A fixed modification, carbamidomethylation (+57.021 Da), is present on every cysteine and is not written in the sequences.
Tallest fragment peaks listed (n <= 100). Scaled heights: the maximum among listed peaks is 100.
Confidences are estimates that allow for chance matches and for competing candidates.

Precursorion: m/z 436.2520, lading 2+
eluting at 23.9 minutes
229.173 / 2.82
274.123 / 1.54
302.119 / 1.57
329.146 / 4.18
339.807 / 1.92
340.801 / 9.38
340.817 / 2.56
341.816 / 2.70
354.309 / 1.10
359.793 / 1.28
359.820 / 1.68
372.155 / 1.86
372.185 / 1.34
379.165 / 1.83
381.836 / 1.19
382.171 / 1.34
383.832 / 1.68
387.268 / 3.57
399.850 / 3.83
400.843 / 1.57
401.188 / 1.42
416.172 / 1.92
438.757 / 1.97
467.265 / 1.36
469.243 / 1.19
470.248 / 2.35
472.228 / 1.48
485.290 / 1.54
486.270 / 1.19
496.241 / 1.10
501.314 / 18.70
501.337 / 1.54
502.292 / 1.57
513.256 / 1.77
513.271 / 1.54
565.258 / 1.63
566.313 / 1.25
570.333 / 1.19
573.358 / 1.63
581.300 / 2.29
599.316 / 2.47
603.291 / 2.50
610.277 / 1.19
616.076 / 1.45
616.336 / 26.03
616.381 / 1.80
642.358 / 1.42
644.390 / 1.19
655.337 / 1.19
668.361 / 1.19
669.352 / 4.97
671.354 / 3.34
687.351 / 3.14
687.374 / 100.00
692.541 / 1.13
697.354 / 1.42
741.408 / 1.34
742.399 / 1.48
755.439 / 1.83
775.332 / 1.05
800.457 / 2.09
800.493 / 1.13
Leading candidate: ALADNVLR (99%)
PTMs: none; Calculated mass: 870.4923 Da; Mass error: -3.3 ppm; Intensity explained: 59%; Cleavages seen: 5 of 7; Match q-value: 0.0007; Source protein: Heme:hemopexin-binding protein (CCNA_00639, A0A0H3C583); Residues: 526-533; Protein's organism: Caulobacter vibrioides; Precursor neutral mass: 870.489 Da; Residues the ladder does not order: V6-R8
Fragment annotation:
- 387.268: y3
- 501.314: y4
- 616.336: y5
- 687.374: y6
- 800.457: y7
- 599.316: y5-NH3

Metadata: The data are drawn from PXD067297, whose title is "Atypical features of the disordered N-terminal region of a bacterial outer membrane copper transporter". This one is from Caulobacter vibrioides NA1000. The sample: strain: NA1000; medium: PYE. The proteins had been digested by trypsin. Instrument: timsTOF Pro.